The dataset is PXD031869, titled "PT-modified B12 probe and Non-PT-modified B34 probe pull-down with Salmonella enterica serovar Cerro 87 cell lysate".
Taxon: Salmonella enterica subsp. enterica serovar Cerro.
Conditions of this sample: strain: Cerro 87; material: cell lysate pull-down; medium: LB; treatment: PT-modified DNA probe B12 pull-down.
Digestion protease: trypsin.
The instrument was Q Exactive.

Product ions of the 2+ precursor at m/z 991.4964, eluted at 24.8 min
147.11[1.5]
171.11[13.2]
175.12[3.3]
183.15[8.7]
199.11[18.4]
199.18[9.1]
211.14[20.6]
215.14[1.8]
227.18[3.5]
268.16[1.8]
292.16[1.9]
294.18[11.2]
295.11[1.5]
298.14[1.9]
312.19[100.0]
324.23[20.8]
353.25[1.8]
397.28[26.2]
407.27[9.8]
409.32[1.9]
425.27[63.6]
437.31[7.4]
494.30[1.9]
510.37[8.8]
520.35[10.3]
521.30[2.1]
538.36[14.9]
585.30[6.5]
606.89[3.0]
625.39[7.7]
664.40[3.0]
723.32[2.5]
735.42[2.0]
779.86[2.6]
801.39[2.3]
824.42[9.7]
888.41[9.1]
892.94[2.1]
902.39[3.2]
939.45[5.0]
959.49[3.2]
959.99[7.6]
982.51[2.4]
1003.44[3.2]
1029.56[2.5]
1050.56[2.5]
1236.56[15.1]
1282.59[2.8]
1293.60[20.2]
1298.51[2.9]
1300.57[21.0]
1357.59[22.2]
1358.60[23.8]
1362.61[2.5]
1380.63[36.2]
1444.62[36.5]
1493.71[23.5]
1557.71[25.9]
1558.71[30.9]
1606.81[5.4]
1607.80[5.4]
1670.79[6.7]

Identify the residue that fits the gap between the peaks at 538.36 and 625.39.
With a residue mass of 87.03, serine (S) matches the gap of 87.03.

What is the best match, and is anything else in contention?
TPLIISGPAEDSSEM(ox)YKK
ID confidence: firm, 99%
Other candidates: none found

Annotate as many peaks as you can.
y1 +K 147.11
y4 +M(ox)YK 585.30
y6 +SE 801.39
y7 +S 888.41
y8 +D 1003.44
y11 +PAE 1300.57
y12 +G 1357.59
y13 +S 1444.62
y14 +I 1557.71
y15 +I 1670.79
b2 +TP 199.11
b3 +L 312.19
b4 +I 425.27
b5 +I 538.36
b6 +S 625.39
y12-CH4SO 1293.60
y13-CH4SO 1380.63
y14-CH4SO 1493.71
b3-H2O 294.18
b4-H2O 407.27
b5-H2O 520.35
b7-H2O 664.40
a2 171.11
a4 397.28
a5 510.37
precursor-CH4SO 2+ 959.49
internal PL-CO 183.15
internal LI-CO 199.18
internal PL 211.14
internal LI 227.18
internal YK 292.16
internal PAE 298.14
internal PLI 324.23
internal PLII 437.31
y12 M+1 1358.60
y14 M+1 1558.71

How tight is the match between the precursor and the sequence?
The expected m/z is 991.4930, making the error +3.4 ppm.

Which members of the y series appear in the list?
y1, y4, y6, y7, y8, y11, y12, y13, y14 and y15.